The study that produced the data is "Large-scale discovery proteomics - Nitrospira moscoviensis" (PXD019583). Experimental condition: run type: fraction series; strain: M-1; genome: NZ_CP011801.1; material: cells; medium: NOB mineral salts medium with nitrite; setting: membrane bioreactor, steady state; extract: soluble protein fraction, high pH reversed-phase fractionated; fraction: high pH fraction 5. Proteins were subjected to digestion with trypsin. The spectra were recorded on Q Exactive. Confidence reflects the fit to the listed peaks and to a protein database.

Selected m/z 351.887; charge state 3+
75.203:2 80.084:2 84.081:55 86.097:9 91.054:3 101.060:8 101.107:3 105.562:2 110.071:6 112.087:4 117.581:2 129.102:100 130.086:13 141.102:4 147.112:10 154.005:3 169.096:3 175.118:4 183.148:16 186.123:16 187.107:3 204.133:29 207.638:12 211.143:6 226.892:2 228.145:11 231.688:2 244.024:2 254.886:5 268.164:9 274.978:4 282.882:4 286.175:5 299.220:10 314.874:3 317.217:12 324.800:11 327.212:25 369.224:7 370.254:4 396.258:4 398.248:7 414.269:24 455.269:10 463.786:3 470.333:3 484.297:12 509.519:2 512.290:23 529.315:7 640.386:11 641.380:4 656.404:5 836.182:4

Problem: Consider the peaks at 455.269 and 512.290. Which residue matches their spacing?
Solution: The observed gap, 57.021, agrees with the residue mass of glycine (G), 57.021.

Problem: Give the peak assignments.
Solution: y1 (147.112) | y2 (204.133) | y3 (317.217) | y4 (414.269) | y4++ (207.638) | y7 (656.404) | b2 (228.145) | b3 (327.212) | b4 (398.248) | b5 (455.269) | b6 (512.290) | b7 (640.386) | b8++ (369.224) | y1-H2O (129.102) | y1-NH3 (130.086) | y2-H2O (186.123) | y2-NH3 (187.107) | y4-H2O (396.258) | a3 (299.220) | a4 (370.254) | a6 (484.297) | int. PL-CO (183.148) | int. PL (211.143) | int. PLG (268.164) | imm. K-NH3 (84.081) | imm. L/I (86.097) | imm. K (101.107) | imm. R-NH3 (112.087)

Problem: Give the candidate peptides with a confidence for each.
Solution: RAVAGGKPLGK, 99%

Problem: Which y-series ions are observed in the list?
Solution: y1, y2, y3, y4 and y7.

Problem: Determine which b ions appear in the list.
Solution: b2, b3, b4, b5, b6, b7 and b8.

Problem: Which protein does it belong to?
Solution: CBS domain-containing protein (NITMOv2_1735, A0A0K2GB32), residues 57 to 67.

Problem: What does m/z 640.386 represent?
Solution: The annotation at m/z 640.386 is b7, which stands for the first 7 residues (RAVAGGK), charge 1+.